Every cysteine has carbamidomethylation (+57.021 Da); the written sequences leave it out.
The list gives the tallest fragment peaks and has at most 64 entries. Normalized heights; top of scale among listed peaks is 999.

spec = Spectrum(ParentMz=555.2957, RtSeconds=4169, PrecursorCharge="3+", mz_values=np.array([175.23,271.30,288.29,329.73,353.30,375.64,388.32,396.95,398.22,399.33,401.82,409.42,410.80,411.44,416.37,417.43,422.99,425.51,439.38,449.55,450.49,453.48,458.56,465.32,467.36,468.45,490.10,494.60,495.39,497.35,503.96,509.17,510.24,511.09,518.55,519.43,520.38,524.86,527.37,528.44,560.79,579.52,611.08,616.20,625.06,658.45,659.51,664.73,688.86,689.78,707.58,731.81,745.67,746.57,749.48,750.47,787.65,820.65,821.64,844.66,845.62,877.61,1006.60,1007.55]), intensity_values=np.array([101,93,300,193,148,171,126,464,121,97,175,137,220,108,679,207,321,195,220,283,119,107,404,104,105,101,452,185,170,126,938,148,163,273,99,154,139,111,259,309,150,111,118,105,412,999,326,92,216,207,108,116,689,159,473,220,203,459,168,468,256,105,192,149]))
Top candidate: YVLEMLEQIQELR
Estimated confidence: fairly confident, 95%
Chemical formula: C74H122N18O23S; Cleavages seen: 4 of 12; Protein: Exocyst complex component 4 (Sec8, Q9VNH6); Position in protein: 125-137; Organism: Drosophila melanogaster
Peak identities: 658.45 y5+ | 503.96 b8++ | 745.67 b12++ | 749.48 b6+ | 458.56 y7++ | 659.51 y5+ isotope | 288.29 y2+ | 527.37 y4-H2O+ | 750.47 b6+ isotope | 688.86 b11++ | 1006.60 b8+ | 1007.55 b8+ isotope | 175.23 y1+

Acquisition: Material from Drosophila melanogaster was analysed. The study identifies in vivo interaction partners of the toxic C9orf72 arginine-rich dipeptide repeat proteins (polyGR, polyPR) in adult Drosophila neurons. Tagged dipeptide proteins were expressed in adult neurons and purified by tandem affinity purification for LC-MS/MS, with polyGA as negative control and three independent replicates. The digesting enzyme was trypsin. Spectra from LTQ Orbitrap Velos, fragmentation method CID. The fragment scans are low resolution (about ±0.5 m/z).